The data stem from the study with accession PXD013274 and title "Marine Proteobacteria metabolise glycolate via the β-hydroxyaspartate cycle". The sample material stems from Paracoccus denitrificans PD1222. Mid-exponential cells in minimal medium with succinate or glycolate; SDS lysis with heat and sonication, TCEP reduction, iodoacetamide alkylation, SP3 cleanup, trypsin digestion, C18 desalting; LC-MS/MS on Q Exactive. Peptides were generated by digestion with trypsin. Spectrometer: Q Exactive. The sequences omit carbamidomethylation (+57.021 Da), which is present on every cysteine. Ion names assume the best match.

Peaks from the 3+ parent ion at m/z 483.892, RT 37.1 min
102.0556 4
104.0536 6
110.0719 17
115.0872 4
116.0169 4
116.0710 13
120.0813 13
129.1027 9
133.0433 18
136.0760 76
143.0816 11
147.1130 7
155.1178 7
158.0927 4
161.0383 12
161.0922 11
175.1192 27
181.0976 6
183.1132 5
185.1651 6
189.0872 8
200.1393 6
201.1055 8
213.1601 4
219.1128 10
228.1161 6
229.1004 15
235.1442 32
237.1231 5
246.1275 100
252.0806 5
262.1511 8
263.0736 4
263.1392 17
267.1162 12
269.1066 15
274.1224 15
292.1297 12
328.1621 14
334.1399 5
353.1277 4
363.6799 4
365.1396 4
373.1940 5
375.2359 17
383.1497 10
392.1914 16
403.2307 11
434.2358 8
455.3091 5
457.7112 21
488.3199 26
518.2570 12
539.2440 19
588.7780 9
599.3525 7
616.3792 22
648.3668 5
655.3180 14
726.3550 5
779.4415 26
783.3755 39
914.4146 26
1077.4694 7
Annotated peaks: Imm-E at 102.0556; Imm-M at 104.0536; Imm-H at 110.0719; a(1) at 133.0433; Imm-Y at 136.0760; y(1)-17 at 158.0927; y(1) at 175.1192; int IV-28 at 185.1651; int IV at 213.1601; int VY-28 at 235.1442; a(2) at 246.1275; int VY at 263.1392; b(2) at 274.1224; y(5)^2+ at 328.1621; y(6)^2+ at 363.6799; b(3) at 373.1940; y(7)^2+ at 392.1914; y(3) at 403.2307; y(8)^2+ at 457.7112; y(4) at 518.2570; y(9)^2+ at 539.2440; y(10)^2+ at 588.7780; y(5) at 655.3180; y(6) at 726.3550; y(7) at 783.3755; y(8) at 914.4146
Interpretation: CIVYMGAHDVER, 99%
Molecular formula: C61H96N18O19S2
Bond coverage: 9 of 11
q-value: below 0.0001
Protein: Tryptophan synthase beta chain (trpB, A1B8L3)
Location: 141-152
Observed mass: 1448.654 Da
Order taken from the database: C1-I2, V10-E11